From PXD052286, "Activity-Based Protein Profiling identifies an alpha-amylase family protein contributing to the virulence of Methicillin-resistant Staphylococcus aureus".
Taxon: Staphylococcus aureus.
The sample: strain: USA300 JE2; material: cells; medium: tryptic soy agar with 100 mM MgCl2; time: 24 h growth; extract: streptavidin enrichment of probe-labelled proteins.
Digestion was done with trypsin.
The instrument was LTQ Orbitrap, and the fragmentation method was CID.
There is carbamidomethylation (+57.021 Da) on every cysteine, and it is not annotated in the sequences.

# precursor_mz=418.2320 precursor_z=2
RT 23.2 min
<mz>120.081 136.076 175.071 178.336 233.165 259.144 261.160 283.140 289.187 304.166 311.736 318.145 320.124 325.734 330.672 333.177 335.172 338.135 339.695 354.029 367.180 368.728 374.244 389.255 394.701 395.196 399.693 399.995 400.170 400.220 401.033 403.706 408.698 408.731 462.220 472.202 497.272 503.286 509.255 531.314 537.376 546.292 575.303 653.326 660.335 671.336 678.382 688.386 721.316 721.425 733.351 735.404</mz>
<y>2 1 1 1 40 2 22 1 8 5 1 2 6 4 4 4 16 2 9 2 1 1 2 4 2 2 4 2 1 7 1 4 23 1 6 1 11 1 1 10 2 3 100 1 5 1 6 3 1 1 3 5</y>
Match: FILEGEK 90%
Modified residues: none
Calculated monoisotopic mass: 834.4487 Da
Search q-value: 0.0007
Species: Staphylococcus aureus
Observed mass: 834.449 Da
Residues the ladder does not order: G5-K7
What each peak is: 333.177 [y3], 462.220 [y4], 575.303 [y5], 688.386 [y6], 261.160 [b2], 374.244 [b3], 503.286 [b4], 671.336 [b6-H2O], 233.165 [a2], 120.081 [imm(F)]